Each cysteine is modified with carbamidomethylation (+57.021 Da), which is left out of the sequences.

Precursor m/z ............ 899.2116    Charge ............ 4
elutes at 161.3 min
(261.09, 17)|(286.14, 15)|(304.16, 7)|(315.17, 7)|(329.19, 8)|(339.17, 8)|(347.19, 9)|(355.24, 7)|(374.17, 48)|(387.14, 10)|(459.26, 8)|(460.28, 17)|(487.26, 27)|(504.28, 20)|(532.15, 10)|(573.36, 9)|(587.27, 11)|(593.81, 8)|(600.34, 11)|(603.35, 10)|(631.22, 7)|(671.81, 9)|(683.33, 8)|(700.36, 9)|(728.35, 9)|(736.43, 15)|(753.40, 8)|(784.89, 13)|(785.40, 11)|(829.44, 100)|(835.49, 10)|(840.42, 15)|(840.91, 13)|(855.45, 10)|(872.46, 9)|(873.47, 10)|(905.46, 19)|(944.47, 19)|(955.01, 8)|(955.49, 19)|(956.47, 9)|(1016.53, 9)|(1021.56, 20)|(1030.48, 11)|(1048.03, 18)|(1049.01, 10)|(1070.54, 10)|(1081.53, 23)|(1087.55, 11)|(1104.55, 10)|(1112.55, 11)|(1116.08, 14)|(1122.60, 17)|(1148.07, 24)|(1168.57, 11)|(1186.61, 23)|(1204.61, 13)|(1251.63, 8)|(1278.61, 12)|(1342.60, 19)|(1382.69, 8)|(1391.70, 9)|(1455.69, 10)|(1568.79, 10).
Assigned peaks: {"y2 +ER": 304.16, "y4 +TV": 504.28, "y5 +V": 603.35, "y7 +PE": 829.44, "y8 +D": 944.47, "y9 +H": 1081.53, "y11 +NM(ox)": 1342.60, "y11++": 671.81, "y12 +L": 1455.69, "y12++": 728.35, "y13 +L": 1568.79, "y13++": 784.89, "y15++ +LQ": 905.46, "y16++ +V": 955.01, "y18++ +GE": 1048.03, "y19++ +E": 1112.55, "y20++ +A": 1148.07, "y21++ +I": 1204.61, "b3 +IME": 374.17, "b4 +I": 487.26, "b5 +L": 600.34, "b8 +SNA": 872.46, "b10 +TN": 1087.55, "b11 +V": 1186.61, "y11-CH4SO": 1278.61, "y12-CH4SO": 1391.70, "y20-CH4SO++": 1116.08, "b9-H2O": 955.49, "b9-NH3": 956.47, "a4": 459.26, "int(ME)": 261.09, "int(GEV)": 286.14, "int(LSN)": 315.17, "int(LQL)": 355.24}
Candidate sequences: {"IMEILSNATNVIAEGEVLQLLNM(ox)HDPEVTVER": "high"}
Mods: oxidation on M23
Formula: C154H257N41O53S2
Monoisotopic mass: 3592.8117 Da
Explained intensity: 65%
Backbone bonds with an ion: 20 of 31
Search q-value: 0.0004
Source protein: Octaprenyl diphosphate synthase (ispB, Q1LIP7)
Position in protein: 134-165
Species: Cupriavidus metallidurans
Stretches of unproven order: I1-E3, S6-A8, T9-N10, G15-E16, L18-Q19, N22-M23, P26-E27, T29-V30, E31-R32
Probable second peptide in the scan: DEDGDVLGVTALEMETGEVYILEAK, 3+, precursor 899.44. Ions: y3 347.19, y4 460.28, b5 532.15, y5 573.36, b6 631.22, y6 736.43, y7 835.49, y9 1021.56, y10 1122.60, y12 1382.69

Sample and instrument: Taxon: Cupriavidus metallidurans CH34. Experimental condition: medium: Tris-buffered mineral salt medium with sodium gluconate. Proteolysis was carried out with trypsin. Peptides were fragmented with HCD and the spectra were recorded on Orbitrap Exploris 480.